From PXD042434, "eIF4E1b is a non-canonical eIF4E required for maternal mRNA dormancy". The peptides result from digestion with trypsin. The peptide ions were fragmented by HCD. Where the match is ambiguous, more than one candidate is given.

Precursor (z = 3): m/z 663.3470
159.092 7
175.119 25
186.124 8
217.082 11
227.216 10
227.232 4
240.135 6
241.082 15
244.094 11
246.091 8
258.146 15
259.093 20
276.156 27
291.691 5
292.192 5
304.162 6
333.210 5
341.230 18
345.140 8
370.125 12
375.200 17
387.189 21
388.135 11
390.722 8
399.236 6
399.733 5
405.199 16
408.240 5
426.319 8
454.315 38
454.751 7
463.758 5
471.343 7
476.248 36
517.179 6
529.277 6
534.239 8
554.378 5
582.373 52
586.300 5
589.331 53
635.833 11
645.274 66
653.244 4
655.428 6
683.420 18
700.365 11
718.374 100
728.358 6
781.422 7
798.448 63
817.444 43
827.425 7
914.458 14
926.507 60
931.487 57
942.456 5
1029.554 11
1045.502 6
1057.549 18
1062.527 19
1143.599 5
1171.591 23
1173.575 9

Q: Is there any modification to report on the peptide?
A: The answer is no.

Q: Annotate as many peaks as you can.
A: 175.12 -> y1, 217.08 -> int. TD, 244.09 -> int. DQ, 246.09 -> int. MN, 291.69 -> b5++, 304.16 -> y2, 333.21 -> b6-H2O++, 341.23 -> b3, 345.14 -> int. QTD, 375.20 -> y3, 390.72 -> b7-H2O++, 426.32 -> a4, 454.32 -> b4, 454.75 -> b8-H2O++, 463.76 -> b8++, 476.25 -> y4, 529.28 -> b9++, 554.38 -> a5, 582.37 -> b5, 586.30 -> b10++, 589.33 -> y5, 635.83 -> b11++, 655.43 -> a6, 683.42 -> b6, 718.37 -> y6, 781.42 -> b7-NH3, 798.45 -> b7, 817.44 -> y7, 914.46 -> y8-NH3, 926.51 -> b8, 931.49 -> y8, 1029.55 -> a9, 1045.50 -> y9-NH3, 1057.55 -> b9, 1062.53 -> y9, 1143.60 -> a10, 1171.59 -> b10

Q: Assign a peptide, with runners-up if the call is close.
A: RALLQTDQMNVELTAER [secure, 99%]

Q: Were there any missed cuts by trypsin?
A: Missed sites: 1, after R1.

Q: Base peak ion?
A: The peak at m/z 718.374 belongs to y6, i.e. the last 6 residues (ELTAER), charge 1+.

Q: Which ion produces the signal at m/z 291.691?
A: The peak at m/z 291.691 comes from b5++, that is, the first 5 residues (RALLQ), charge 2+.

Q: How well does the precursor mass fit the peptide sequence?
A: With a calculated m/z of 663.3458, the error comes to +1.8 ppm.